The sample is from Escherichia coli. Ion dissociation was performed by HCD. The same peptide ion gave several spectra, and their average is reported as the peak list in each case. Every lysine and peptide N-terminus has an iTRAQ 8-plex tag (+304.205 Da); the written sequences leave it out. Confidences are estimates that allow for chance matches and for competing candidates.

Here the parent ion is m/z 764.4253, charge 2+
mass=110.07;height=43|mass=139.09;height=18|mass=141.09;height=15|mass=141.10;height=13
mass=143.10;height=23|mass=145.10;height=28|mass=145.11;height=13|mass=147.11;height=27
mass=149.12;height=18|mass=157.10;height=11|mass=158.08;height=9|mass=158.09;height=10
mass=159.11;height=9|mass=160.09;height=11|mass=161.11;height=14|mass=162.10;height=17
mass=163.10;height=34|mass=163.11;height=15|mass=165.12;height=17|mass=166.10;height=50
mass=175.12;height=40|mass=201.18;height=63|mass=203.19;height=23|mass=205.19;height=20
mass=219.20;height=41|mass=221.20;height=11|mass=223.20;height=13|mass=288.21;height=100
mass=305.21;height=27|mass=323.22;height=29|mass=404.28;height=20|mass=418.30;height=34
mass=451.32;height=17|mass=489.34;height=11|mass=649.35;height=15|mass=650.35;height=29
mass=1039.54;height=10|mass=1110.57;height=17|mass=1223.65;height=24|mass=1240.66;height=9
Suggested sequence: LAGHAEELDLR
Certainty: 90%
Runners-up: -
Modified residues: only the fixed ones
Backbone bonds with an ion: 4 of 10
Protein match: Cytosol non-specific dipeptidase (pepD, P15288)
Location: 235-245
Organism: Escherichia coli
Residues whose order the peaks leave open: G3-D9
Assigned peaks: 110.07 is imm(H); 158.09 is y1-NH3; 175.12 is y1; 288.21 is y2; 305.21 is intact tag; 418.30 is b1; 489.34 is b2; 1110.57 is y10; 1240.66 is b9